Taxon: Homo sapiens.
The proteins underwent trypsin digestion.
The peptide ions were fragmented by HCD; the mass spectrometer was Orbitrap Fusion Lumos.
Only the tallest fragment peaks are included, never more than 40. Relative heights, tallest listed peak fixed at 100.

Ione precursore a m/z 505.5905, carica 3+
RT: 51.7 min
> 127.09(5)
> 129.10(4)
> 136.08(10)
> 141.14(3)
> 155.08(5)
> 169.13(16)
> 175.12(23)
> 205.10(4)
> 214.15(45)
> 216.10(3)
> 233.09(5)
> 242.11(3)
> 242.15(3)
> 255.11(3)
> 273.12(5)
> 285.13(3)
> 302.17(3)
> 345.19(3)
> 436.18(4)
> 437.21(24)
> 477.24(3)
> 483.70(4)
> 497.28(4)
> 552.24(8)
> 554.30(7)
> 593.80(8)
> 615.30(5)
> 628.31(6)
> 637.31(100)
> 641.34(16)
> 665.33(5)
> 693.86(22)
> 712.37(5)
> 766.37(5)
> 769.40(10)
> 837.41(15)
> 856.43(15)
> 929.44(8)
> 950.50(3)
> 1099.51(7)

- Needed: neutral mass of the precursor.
  M = (m/z − 1.00728) × 3 = 1513.750 Da.

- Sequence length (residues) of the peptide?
  Its length is 12 residues.

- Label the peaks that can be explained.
  637.31 (y10++); 214.15 (a2+); 437.21 (y3+); 175.12 (y1+); 693.86 (y11++); 136.08 (immonium Y); 552.24 (y4+); 593.80 (y9++); 929.44 (y7+); 628.31 (y10-H2O++); 273.12 (y2-NH3+); 766.37 (y6+); 665.33 (y5+); 242.15 (b2+); 345.19 (int STR); 302.17 (int IST)

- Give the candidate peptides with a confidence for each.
  [Carbamidomethyl]-AISTRYTLDFDR
Probability: 90%

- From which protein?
  Aggrecan core protein (ACAN, P16112), residues 159 to 170.

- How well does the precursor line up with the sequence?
  Theoretical m/z = 505.5914, thus error = -1.9 ppm.